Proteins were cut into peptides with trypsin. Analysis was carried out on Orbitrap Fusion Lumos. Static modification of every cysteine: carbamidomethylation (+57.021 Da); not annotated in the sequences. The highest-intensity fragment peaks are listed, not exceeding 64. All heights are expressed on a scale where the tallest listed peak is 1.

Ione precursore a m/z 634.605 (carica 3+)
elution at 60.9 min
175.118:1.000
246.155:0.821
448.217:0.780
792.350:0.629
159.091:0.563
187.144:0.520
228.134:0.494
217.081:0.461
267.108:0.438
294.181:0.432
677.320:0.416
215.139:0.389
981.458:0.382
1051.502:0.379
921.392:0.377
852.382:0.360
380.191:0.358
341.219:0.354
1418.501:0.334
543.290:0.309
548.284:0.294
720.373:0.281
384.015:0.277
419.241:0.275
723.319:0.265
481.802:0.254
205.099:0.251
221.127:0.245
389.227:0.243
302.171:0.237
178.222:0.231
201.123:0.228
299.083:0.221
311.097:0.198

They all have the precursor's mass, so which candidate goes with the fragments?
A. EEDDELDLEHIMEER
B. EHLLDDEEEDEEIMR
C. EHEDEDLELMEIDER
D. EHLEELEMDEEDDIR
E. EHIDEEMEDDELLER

(B)
Ion matches (b and y): 2 for A, 9 for B, 3 for C, 3 for D and 3 for E.

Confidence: 99%
Fragment matches: 175.118 y1, 419.241 y3, 548.284 y4, 677.320 y5, 792.350 y6, 921.392 y7, 267.108 b2, 380.191 b3, 723.319 b6